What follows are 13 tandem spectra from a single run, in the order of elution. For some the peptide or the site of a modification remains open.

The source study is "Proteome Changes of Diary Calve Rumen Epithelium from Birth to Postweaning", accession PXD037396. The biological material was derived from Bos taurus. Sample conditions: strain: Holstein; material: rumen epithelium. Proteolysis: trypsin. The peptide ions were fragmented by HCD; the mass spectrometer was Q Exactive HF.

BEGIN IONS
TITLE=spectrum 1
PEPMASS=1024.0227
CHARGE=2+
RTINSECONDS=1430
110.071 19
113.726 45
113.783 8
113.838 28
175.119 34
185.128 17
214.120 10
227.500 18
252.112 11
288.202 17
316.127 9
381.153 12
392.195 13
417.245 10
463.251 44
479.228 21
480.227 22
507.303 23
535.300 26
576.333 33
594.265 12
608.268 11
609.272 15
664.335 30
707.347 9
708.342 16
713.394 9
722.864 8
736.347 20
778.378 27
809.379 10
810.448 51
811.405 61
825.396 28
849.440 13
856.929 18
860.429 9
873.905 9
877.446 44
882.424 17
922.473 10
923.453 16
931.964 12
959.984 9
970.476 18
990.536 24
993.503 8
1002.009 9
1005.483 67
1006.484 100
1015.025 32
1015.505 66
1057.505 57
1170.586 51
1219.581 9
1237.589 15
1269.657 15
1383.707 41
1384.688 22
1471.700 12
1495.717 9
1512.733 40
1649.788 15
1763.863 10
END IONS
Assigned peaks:
* 110.07 = H immonium
* 185.13 = b2
* 381.15 = int. NHE
* 463.25 = y5
* 507.30 = a5
* 535.30 = b5
* 576.33 = y6
* 664.34 = b6
* 713.39 = y7
* 736.35 = b13^2
* 778.38 = b7
* 810.45 = y8
* 825.40 = y15^2
* 856.93 = b16^2
* 860.43 = b8-NH3
* 873.91 = y16-NH3^2
* 877.45 = b8
* 882.42 = y16^2
* 923.45 = y17-NH3^2
* 931.96 = y17^2
* 970.48 = y9
* 990.54 = b9
* 1015.03 = parent-H2O^2
* 1015.51 = parent-NH3^2
* 1057.51 = y10
* 1170.59 = y11
* 1219.58 = b11-H2O
* 1237.59 = b11
* 1269.66 = y12
* 1383.71 = y13
* 1471.70 = b13
* 1495.72 = y14-NH3
* 1512.73 = y14
* 1649.79 = y15
* 1763.86 = y16
Top hit: ALVNHENVISC(cam)PHLGASTK, 99%
Cleavages seen: 14 of 18; Protein: D-3-phosphoglycerate dehydrogenase (PHGDH, Q5EAD2); Protein positions: 271-289; Residues the ladder does not order: A1-L2, G15-A16, S17-K19

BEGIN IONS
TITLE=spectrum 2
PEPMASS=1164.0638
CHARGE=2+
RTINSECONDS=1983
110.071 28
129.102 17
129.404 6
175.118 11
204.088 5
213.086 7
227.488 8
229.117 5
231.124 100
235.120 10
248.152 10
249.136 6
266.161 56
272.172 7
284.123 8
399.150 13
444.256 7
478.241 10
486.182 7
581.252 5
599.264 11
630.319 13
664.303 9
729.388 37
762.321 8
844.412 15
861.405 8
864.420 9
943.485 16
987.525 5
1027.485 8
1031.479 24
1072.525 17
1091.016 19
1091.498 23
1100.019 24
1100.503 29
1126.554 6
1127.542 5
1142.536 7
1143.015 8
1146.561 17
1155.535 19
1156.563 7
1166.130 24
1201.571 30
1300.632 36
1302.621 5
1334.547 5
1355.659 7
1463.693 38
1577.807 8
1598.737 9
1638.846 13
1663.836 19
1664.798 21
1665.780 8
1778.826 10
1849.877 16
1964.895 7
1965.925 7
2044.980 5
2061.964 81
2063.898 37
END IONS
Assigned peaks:
* 110.07 = H immonium
* 175.12 = y1
* 213.09 = int. PD
* 229.12 = int. VE
* 235.12 = int. HP
* 248.15 = b2-H2O
* 249.14 = b2-NH3
* 266.16 = b2
* 272.17 = y2
* 284.12 = int. PDA
* 399.15 = int. PDAD
* 444.26 = y4
* 478.24 = b4
* 486.18 = int. PDADS
* 599.26 = int. PDADSL
* 630.32 = y6
* 664.30 = b6
* 729.39 = y7
* 844.41 = y8
* 864.42 = b8
* 943.49 = y9
* 1027.49 = b9
* 1031.48 = y19^2
* 1072.53 = y10
* 1091.02 = y20-H2O^2
* 1091.50 = y20-NH3^2
* 1100.02 = y20^2
* 1126.55 = b10
* 1155.54 = parent-NH3^2
* 1201.57 = y11
* 1300.63 = y12
* 1463.69 = y13
* 1598.74 = b14
* 1663.84 = y15
* 1778.83 = y16
* 1849.88 = y17
* 1964.90 = y18
* 2061.96 = y19
Top hit: KHPDADSLYVEEVDVGETAPR, 99%
Cleavages seen: 17 of 20; Protein: Aminoacyl tRNA synthetase complex interacting multifunctional protein 1 (AIMP1, Q3ZBX5); Protein positions: 177-197; Residues the ladder does not order: S7-L8, G16-E17, T18-A19

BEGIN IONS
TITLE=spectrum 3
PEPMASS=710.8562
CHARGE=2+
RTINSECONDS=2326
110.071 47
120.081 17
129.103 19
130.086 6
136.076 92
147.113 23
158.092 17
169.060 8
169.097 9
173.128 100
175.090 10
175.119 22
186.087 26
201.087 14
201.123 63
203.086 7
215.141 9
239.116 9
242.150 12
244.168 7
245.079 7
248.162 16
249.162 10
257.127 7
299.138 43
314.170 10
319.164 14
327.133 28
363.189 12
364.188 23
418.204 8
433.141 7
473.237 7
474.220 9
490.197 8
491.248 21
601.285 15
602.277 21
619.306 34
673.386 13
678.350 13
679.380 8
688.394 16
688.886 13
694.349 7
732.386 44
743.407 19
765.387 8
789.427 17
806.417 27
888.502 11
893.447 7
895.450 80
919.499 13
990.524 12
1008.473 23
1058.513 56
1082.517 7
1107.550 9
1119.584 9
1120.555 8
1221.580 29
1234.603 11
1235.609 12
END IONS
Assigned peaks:
* 120.08 = F immonium
* 158.09 = y1-NH3
* 175.12 = y1
* 201.09 = b2
* 314.17 = b3
* 694.35 = y6
* 765.39 = y7
* 893.45 = y8
* 1008.47 = y9
* 1107.55 = y10
Top hit: EALVDQAEVFSGR, 90%
Cleavages seen: 7 of 12; Protein: Cytochrome P450 family 2 subfamily B member 6 (CYP2B6, A0A3Q1MU42); Protein positions: 86-98; Residues the ladder does not order: E1-A2, E8-G12

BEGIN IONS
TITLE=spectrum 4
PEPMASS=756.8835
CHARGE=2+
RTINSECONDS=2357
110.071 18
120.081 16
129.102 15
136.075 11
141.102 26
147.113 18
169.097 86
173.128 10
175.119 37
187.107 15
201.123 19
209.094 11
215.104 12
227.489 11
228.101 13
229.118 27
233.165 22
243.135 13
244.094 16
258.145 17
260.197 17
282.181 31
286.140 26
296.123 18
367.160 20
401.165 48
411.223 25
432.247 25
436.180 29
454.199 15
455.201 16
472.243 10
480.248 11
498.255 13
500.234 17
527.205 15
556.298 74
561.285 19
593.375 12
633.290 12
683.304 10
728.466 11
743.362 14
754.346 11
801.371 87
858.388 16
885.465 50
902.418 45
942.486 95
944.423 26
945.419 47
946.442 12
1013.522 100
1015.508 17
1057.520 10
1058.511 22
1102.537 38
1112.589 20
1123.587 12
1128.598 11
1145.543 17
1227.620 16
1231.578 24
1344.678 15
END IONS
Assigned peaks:
* 129.10 = y1-H2O
* 147.11 = y1
* 258.15 = a3
* 260.20 = y2
* 286.14 = b3
* 401.17 = b4
* 432.25 = y4
* 498.26 = y10-H2O^2
* 500.23 = b5
* 561.29 = y5
* 885.47 = y8
* 942.49 = y9
* 1013.52 = y10
* 1112.59 = y11
* 1227.62 = y12
Top hit: GDLDVAGPNLEGDLK, 99%
Cleavages seen: 9 of 14; Protein: AHNAK nucleoprotein (AHNAK, A0A3Q1NE82); Protein positions: 3227-3241; Residues the ladder does not order: G1-L3, P8-L10, G12-D13

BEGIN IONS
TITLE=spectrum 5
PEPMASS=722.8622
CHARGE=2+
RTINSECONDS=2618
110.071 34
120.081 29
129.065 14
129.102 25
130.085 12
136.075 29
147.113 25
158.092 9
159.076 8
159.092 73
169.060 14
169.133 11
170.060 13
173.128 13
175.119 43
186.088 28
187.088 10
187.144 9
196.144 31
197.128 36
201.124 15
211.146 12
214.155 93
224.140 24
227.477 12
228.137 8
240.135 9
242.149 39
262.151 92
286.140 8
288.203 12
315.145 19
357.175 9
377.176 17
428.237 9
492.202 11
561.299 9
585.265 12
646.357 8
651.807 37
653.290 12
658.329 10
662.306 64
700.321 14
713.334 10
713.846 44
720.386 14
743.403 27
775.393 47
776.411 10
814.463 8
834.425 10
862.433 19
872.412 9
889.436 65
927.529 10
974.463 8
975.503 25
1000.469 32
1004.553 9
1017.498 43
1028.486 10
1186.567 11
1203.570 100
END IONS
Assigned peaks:
* 158.09 = y1-NH3
* 159.09 = W immonium
* 175.12 = y1
* 214.16 = a2
* 224.14 = b2-H2O
* 242.15 = b2
* 262.15 = y2
* 286.14 = int. GLD
* 315.15 = int. WQ
* 377.18 = y3
* 428.24 = b3
* 492.20 = y4
* 662.31 = y6
* 713.85 = parent-H2O^2
* 775.39 = y7
* 872.41 = y8-NH3
* 889.44 = y8
* 1000.47 = y9-NH3
* 1017.50 = y9
* 1186.57 = y10-NH3
* 1203.57 = y10
Top hit: QIWQNLGLDDSR, 99%
Cleavages seen: 9 of 11; Residues the ladder does not order: Q1-I2, G7-L8

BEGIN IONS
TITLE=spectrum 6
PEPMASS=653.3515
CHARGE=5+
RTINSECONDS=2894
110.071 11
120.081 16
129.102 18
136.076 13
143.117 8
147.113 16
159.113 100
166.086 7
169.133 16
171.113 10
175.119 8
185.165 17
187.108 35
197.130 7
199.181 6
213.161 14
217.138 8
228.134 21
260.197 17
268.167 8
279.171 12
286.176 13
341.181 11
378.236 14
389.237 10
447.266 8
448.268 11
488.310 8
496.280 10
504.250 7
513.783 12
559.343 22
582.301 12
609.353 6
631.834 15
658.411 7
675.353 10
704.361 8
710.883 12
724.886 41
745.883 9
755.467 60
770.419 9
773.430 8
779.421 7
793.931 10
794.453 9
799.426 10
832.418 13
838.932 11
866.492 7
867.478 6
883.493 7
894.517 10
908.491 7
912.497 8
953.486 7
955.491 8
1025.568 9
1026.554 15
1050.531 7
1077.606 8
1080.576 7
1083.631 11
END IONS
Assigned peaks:
* 110.07 = H immonium
* 129.10 = y1-H2O
* 136.08 = Y immonium
* 143.12 = int. LG-CO
* 147.11 = y1
* 159.11 = a2
* 169.13 = int. VP-CO
* 171.11 = int. LG
* 185.17 = int. VL-CO
* 187.11 = b2
* 197.13 = int. VP
* 213.16 = int. VL
* 260.20 = y2
* 268.17 = b3-H2O
* 286.18 = b3
* 341.18 = int. PDK
* 378.24 = y7^2
* 389.24 = y3
* 488.31 = y4
* 559.34 = y5
* 658.41 = y6
* 675.35 = b13^2
* 704.36 = int. PDKYSL
* 724.89 = b14^2
* 755.47 = y7
* 793.93 = y14^2
* 799.43 = y22^3
* 838.93 = b16^2
* 866.49 = y8-NH3
* 867.48 = b8
* 955.49 = y26^3
* 1083.63 = y10
Top hit: SVVLMSHLGRPDGVPMPDKYSLQPVAVELK, 99%
Cleavages seen: 15 of 29; Residues the ladder does not order: S1-V2, M5-L8, G9-G13, P15-M16, P17-Y20, S21-Q23

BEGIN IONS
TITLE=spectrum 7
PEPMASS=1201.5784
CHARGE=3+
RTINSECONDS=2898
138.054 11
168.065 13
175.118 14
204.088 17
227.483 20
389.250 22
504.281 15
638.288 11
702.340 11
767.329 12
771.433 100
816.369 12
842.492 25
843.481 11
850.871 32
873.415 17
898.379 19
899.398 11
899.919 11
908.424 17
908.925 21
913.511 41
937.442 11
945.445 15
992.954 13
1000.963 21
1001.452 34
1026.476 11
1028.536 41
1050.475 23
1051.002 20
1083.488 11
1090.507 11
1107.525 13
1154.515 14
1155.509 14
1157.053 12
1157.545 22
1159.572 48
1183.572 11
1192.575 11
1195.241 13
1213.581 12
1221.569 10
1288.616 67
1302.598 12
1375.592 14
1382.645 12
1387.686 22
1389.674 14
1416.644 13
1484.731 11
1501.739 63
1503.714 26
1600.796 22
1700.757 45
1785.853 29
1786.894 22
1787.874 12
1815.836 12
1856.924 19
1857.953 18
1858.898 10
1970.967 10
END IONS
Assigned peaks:
* 175.12 = y1
* 389.25 = y3
* 504.28 = y4
* 638.29 = b5
* 767.33 = b6
* 816.37 = b13^2
* 898.38 = b7
* 899.40 = b15-H2O^2
* 899.92 = b15-NH3^2
* 908.42 = b15^2
* 908.93 = b15^2 M+1
* 1000.96 = b17^2
* 1026.48 = b8
* 1050.48 = b18^2
* 1107.53 = b19^2
* 1155.51 = b9
* 1157.05 = b20^2
* 1221.57 = b21^2
* 1302.60 = b10
* 1389.67 = y13
* 1503.71 = y14
* 1787.87 = y17
* 1815.84 = b15
* 1858.90 = y18
Top hit: KNHEEEMKEFSNQLAGQVNVEM(ox)DAAPGVDLTR, 90%
Cleavages seen: 17 of 31; Residues the ladder does not order: K1-E5, S11-Q13, G16-Q17, M22-V28, L30-T31

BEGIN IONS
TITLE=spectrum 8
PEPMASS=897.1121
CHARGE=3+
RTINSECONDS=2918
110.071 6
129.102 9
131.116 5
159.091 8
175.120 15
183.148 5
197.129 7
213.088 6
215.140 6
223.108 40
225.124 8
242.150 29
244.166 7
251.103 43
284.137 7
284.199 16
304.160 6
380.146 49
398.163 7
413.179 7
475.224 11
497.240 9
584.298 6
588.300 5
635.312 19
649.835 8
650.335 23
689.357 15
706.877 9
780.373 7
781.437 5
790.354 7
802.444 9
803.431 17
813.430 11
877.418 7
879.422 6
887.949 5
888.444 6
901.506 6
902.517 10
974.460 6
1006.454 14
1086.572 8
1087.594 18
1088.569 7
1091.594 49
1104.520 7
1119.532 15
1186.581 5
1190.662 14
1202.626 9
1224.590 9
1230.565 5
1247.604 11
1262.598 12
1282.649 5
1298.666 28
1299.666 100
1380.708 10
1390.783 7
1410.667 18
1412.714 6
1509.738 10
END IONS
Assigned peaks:
* 129.10 = y1-H2O
* 225.12 = b2-NH3
* 242.15 = b2
* 974.46 = y17^2
* 1104.52 = y9
* 1224.59 = y21^2
* 1262.60 = y11
* 1410.67 = b12-NH3
Top hit: LQIQC(cam)VVEDDKVGTDQLEEEITK, 60%

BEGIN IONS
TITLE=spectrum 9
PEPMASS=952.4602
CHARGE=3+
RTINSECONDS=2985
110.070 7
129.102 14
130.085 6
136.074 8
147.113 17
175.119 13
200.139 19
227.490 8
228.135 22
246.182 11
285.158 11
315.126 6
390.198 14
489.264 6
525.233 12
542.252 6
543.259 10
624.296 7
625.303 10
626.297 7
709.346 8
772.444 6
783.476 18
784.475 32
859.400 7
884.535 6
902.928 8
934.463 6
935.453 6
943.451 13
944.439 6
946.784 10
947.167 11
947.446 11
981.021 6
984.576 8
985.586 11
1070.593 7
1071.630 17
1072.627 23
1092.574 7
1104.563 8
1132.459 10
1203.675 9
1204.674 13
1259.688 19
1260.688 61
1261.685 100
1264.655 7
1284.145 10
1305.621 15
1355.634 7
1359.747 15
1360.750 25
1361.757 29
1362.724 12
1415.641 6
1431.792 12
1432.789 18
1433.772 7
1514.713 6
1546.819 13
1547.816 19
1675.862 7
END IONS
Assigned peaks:
* 110.07 = H immonium
* 129.10 = y1-H2O
* 130.09 = y1-NH3
* 136.07 = Y immonium
* 147.11 = y1
* 246.18 = y2
* 859.40 = b14-H2O^2
* 946.78 = parent-NH3^3
* 947.45 = y8-NH3
* 1284.15 = y21^2
* 1305.62 = b21^2
Top hit: C(cam)KDDEFTHLYTLIVRPNNTYEVK, 60%

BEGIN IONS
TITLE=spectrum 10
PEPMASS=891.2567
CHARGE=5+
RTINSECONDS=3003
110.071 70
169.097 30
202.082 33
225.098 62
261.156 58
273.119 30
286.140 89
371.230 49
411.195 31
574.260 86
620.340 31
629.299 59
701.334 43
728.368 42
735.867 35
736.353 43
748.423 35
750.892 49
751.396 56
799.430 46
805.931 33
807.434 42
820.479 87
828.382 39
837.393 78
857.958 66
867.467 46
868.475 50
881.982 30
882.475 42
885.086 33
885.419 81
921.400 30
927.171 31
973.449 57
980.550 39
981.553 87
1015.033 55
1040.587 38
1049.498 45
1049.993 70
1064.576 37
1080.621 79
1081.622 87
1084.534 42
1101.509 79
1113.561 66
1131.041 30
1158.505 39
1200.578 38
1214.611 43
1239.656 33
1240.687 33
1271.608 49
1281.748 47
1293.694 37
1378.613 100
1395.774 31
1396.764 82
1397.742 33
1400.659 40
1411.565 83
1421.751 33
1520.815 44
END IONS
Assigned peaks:
* 110.07 = H immonium
* 620.34 = y12^2
* 736.35 = b6-NH3
* 750.89 = y14^2
* 751.40 = y14^2 M+1
* 807.43 = y15^2
* 820.48 = y8
* 828.38 = b14-H2O^2
* 837.39 = b14^2
* 857.96 = y16^2
* 927.17 = y26^3
* 1015.03 = y19^2
* 1064.58 = y20^2
* 1239.66 = y12
Top hit: ETAHWKPPPWNDVDPPKDTLVSNLTLNFGPQHPAAHGVLR, 60%
Likely also present: HSSVYPTQEELEAVQNMVSHTER, charge 3, m/z 891.09; its peaks: b2 225.10, b4 411.20, b5 574.26, y5 629.30, y6 728.37, y8 973.45, y9 1101.51, b10 1158.51, y10 1200.58, y11 1271.61, y12 1400.66

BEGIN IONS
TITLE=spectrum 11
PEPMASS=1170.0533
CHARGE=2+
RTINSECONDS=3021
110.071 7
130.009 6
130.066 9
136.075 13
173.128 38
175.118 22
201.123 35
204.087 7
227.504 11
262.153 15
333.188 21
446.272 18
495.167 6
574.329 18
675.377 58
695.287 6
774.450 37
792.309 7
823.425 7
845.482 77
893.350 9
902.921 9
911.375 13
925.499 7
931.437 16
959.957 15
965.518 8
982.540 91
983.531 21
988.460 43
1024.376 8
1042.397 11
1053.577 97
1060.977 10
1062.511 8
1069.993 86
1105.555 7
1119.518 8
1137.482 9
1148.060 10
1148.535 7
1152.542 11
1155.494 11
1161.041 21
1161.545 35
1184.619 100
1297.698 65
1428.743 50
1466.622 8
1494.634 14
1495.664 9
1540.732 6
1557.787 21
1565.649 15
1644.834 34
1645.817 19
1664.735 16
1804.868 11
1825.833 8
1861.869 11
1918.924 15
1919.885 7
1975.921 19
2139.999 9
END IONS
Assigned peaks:
* 110.07 = H immonium
* 136.08 = Y immonium
* 173.13 = a2
* 175.12 = y1
* 201.12 = b2
* 262.15 = y2
* 333.19 = y3
* 446.27 = y4
* 574.33 = y5
* 675.38 = y6
* 695.29 = b7
* 774.45 = y7
* 845.48 = y8
* 893.35 = b9-H2O
* 902.92 = y16^2
* 931.44 = y17^2
* 959.96 = y18^2
* 965.52 = y9-NH3
* 982.54 = y9
* 988.46 = y19^2
* 1024.38 = b10-H2O
* 1042.40 = b10
* 1053.58 = y10
* 1060.98 = y20-H2O^2
* 1069.99 = y20^2
* 1119.52 = y21^2
* 1137.48 = b11-H2O
* 1155.49 = b11
* 1161.04 = parent-H2O^2
* 1161.55 = parent-NH3^2
* 1184.62 = y11
* 1297.70 = y12
* 1428.74 = y13
* 1466.62 = a14
* 1494.63 = b14
* 1557.79 = y14
* 1565.65 = b15
* 1644.83 = y15
* 1664.74 = b16
* 1804.87 = y16
* 1861.87 = y17
* 1918.92 = y18
* 1975.92 = y19
Top hit: TVYGGGC(cam)SEMLMAHAVTQLASR, 99%
Cleavages seen: 21 of 21; Protein: T-complex protein 1 subunit beta (CCT2, Q3ZBH0); Protein positions: 406-427; Residues the ladder does not order: none

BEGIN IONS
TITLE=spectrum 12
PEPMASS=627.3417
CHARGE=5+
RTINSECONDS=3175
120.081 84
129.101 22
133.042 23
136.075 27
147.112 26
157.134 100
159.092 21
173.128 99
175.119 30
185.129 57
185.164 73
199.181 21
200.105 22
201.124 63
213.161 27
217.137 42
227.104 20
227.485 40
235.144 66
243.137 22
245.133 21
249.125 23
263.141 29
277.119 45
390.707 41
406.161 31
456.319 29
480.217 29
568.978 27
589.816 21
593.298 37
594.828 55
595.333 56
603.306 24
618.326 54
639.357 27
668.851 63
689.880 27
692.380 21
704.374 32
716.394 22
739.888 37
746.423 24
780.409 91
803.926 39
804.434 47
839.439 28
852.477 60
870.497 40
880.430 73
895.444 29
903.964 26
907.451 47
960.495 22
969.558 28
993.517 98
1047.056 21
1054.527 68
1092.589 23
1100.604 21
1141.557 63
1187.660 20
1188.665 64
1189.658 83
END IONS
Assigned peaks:
* 129.10 = y1-H2O
* 147.11 = y1
* 390.71 = y6^2
* 456.32 = b4
* 589.82 = y10^2
* 618.33 = y11^2
* 668.85 = y12^2
* 704.37 = y13^2
* 739.89 = y14^2
* 780.41 = y6
* 803.93 = y15^2
* 804.43 = y15^2 M+1
* 839.44 = y16^2
* 852.48 = b8-H2O
* 870.50 = b8
* 895.44 = y7
* 903.96 = y17^2
* 960.50 = y18^2
* 969.56 = b9
* 1100.60 = b10
Top hit: KLITPESTVMLLEAQAATGGIIDPHRNEK, 99%
Cleavages seen: 16 of 28; Protein: Desmoplakin (DSP, E1BKT9); Protein positions: 2048-2076; Residues the ladder does not order: K1-T4, P5-T8, G20-I22, P24-E28
Likely also present: ISFSNIISDMK, charge 2, m/z 627.82; its peaks: b2 201.12, y5 593.30, y8 907.45, y9 1054.53, y10 1141.56

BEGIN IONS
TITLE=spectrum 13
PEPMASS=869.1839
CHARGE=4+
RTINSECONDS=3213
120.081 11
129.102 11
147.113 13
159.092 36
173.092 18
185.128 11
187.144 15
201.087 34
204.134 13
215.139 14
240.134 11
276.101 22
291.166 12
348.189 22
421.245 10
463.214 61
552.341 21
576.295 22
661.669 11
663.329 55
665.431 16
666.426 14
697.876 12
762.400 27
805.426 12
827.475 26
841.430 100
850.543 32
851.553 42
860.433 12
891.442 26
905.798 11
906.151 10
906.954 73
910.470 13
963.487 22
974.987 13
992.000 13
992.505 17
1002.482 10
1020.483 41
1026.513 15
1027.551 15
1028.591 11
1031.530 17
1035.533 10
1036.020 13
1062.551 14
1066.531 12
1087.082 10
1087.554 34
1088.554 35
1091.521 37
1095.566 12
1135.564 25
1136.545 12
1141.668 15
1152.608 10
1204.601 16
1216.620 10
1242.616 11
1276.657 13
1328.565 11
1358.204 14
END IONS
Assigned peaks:
* 129.10 = y1-H2O
* 147.11 = y1
* 159.09 = W immonium
* 173.09 = a2
* 201.09 = b2
* 905.80 = y25^3
* 910.47 = y17^2
* 974.99 = y18^2
* 1031.53 = y19^2
* 1087.55 = y11-H2O
* 1088.55 = y11-NH3
* 1095.57 = y20^2
* 1216.62 = y22^2
* 1242.62 = y12
* 1358.20 = y25^2
Top hit: AEWGSDLPSVELQLEAQQHIHASVEELGSSVK, 90%; or TIGTKPVAHVDQFTADMLGSAELAEEVSLNGSGK as its M+1 isotope, 5%
More than one sequence is compatible with the scan.
Cleavages seen: 9 of 31; Protein: Microtubule actin crosslinking factor 1 (MACF1, A0AAA9T0L5); Protein positions: 638-669; Residues the ladder does not order: A1-E2, W3-L7, P8-V10, E11-L12, A16-I20, H21-V31